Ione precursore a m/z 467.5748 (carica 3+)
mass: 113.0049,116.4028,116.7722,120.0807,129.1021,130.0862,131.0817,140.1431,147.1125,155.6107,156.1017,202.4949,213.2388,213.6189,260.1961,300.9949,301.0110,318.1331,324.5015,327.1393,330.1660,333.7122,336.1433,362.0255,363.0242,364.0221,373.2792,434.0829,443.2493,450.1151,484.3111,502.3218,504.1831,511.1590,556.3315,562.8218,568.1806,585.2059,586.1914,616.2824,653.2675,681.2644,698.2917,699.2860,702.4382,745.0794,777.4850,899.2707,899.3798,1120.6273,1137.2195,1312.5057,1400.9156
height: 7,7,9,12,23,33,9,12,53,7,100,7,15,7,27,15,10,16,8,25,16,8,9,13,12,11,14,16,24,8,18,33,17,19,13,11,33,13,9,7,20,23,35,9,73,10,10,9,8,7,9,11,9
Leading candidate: EM[+15.9949]HDGIK[+72.0211]ELIK (prob. 90%)
Modified residues: oxidation on M2 and lactylation on K7
Molecular formula: C60H101N15O21S
Mass error: +0.6 ppm
Bonds covered: 7 of 10
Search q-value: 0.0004
Residues whose order the peaks leave open: E1-M2, H3-G5
Interpreted peaks: y1-H2O at 129.1021; y1-NH3 at 130.0862; y1 at 147.1125; y2 at 260.1961; y3 at 373.2792; IK[+72.0211]E internal at 443.2493; y4-H2O at 484.3111; y4 at 502.3218; b4-H2O at 511.1590; IK[+72.0211]EL internal at 556.3315; y9^2 at 562.8218; b5-H2O at 568.1806; b5 at 586.1914; b6-H2O at 681.2644; y5 at 702.4382

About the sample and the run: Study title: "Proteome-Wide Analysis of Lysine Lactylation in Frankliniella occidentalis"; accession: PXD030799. This one is from Frankliniella sp. BIOUG14947-G11. Sample details: material: whole insect; extract: anti-lactyllysine immunoaffinity enrichment. The enzyme used for digestion was trypsin. Fragmentation by HCD; spectra measured on Q Exactive HF.